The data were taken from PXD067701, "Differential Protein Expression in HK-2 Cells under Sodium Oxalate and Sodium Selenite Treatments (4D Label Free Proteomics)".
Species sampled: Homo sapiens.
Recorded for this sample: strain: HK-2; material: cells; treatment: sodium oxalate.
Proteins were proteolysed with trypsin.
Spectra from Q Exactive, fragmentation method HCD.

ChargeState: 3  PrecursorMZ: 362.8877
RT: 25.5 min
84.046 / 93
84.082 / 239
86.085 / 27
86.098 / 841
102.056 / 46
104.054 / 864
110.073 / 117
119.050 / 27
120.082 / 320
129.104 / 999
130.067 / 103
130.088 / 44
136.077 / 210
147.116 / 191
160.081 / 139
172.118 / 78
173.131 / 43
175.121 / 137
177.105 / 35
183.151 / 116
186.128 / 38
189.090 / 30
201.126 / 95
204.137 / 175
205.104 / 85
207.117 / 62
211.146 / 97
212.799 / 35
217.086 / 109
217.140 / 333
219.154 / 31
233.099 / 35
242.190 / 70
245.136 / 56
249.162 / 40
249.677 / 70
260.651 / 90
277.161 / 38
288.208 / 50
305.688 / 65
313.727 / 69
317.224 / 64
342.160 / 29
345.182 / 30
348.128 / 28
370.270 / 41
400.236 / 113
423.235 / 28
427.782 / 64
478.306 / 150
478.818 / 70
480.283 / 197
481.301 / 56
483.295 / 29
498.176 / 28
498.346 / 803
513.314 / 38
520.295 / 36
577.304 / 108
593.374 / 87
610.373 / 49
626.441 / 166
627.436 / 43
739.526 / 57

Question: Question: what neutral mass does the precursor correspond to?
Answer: From (m/z − 1.00728) × 3 we get 1085.641 Da.

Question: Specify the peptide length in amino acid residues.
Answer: 9 residues in total.

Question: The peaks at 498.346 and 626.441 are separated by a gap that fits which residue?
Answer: The gap equals 128.095 and corresponds to lysine (K), which has a residue mass of 128.095.

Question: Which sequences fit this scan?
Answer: MTDIKPILR
Estimated confidence: confident

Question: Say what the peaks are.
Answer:
* 84.082 = K-NH3 immonium
* 86.098 = L/I immonium
* 104.054 = M immonium
* 175.121 = y1
* 205.104 = a2
* 233.099 = b2
* 249.677 = y4 2+
* 288.208 = y2
* 313.727 = y5 2+
* 348.128 = b3
* 370.270 = y6 2+
* 427.782 = y7 2+
* 478.306 = y8 2+
* 498.346 = y4
* 626.441 = y5
* 739.526 = y6

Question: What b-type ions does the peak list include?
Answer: b2 and b3.

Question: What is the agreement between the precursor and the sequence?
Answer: Calculation gives m/z 362.8828, hence an error of +13.4 ppm.